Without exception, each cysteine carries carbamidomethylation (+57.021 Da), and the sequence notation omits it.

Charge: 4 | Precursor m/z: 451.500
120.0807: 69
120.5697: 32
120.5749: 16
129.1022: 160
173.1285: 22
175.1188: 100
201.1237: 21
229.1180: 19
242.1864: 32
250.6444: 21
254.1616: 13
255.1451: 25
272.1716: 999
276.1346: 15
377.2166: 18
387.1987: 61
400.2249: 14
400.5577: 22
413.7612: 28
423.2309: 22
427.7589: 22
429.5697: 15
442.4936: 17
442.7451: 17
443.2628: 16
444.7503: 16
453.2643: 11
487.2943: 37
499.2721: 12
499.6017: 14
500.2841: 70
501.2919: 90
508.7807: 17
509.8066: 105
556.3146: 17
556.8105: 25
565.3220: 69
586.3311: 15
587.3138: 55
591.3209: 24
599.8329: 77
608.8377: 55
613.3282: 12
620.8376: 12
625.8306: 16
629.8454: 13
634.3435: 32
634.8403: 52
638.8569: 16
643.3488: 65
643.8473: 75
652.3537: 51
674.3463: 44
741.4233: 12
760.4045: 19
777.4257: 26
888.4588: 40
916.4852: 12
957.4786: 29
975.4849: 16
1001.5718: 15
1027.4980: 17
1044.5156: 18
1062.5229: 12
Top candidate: LKEVDRIFQSSIDPR
ID confidence: 0.99
Other possibilities: none
PTMs: none
Molecular formula: C79H131N23O25
Calculated monoisotopic mass: 1801.9686 Da
Share of listed intensity explained: 70%
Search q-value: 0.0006
Species: Caenorhabditis elegans
Neutral mass: 1801.971 Da
Residues the ladder does not order: E3-R6
Ion assignments:
y2 272.1716
y1 175.1188
b8++ 501.2919
b10-H2O++ 599.8329
b11-H2O++ 13C 643.8473
y4 500.2841
b9++ 565.3220
F immonium 120.0807
b11-H2O++ 643.3488
y3 387.1987
b10++ 608.8377
y5 587.3138
b11++ 652.3537
y6 674.3463
b2 242.1864
y2-NH3 255.1451
b9-NH3++ 556.8105
b7++ 427.7589
internal SI-CO 173.1285
y14++++ 423.2309
internal SI 201.1237
y4++ 250.6444
internal EV 229.1180
b9+++ 377.2166
b9-H2O++ 556.3146
b8 1001.5718
internal FQ 276.1346
y2-H2O 254.1616
b6 741.4233

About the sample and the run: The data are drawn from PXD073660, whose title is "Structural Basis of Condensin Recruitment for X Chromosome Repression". The specimen is from Caenorhabditis elegans. The study asks how the C. elegans dosage compensation condensin IDC is recruited to the X chromosomes and identifies SDC-3 as an adaptor binding the DPY-27 elbow. Purified recombinant condensin IDC subcomplexes and SDC-3 fragments were cross-linked with BS3 and analysed by cross-linking mass spectrometry to support cryo-EM structural modelling. Recorded for this sample: treatment: BS3 cross-linking; dose: 0.5 mM BS3; extract: in-gel trypsin digest of cross-linked bands. Protease used: trypsin. Recorded on Orbitrap Ascend.